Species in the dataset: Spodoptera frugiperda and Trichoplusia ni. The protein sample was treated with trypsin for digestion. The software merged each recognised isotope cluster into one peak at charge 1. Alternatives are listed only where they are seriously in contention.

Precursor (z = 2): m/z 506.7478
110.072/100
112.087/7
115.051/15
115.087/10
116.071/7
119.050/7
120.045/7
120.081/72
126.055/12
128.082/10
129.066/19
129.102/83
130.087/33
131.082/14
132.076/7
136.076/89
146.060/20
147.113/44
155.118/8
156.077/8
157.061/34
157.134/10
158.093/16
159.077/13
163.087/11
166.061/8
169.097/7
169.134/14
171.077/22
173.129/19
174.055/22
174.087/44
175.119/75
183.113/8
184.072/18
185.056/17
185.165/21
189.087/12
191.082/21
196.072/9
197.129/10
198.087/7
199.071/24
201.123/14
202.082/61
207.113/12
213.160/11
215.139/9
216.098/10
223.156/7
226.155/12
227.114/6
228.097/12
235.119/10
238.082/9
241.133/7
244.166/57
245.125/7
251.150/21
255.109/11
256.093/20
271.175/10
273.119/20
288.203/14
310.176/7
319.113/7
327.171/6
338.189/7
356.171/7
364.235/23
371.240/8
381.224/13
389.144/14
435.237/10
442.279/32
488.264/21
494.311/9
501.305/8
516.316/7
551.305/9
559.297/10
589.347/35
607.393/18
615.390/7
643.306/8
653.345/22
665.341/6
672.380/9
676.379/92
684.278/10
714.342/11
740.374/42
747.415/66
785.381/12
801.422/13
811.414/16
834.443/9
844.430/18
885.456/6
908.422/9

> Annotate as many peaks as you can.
{"112.087": "immonium R-NH3", "120.081": "immonium F", "158.093": "y1-NH3", "174.087": "a2", "175.119": "y1", "184.072": "b2-H2O", "185.056": "b2-NH3", "202.082": "b2", "245.125": "a3", "255.109": "b3-H2O", "256.093": "b3-NH3", "271.175": "y2-NH3", "273.119": "b3", "288.203": "y2", "371.240": "y3-CH4SO", "435.237": "y3", "442.279": "y4-CH4SO", "488.264": "y4-H2O", "589.347": "y5-CH4SO", "653.345": "y5", "676.379": "y6-CH4SO", "740.374": "y6", "747.415": "y7-CH4SO", "811.414": "y7", "834.443": "y8-CH4SO"}

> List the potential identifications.
NSASFAM[Oxidation]LR
Probability: 0.99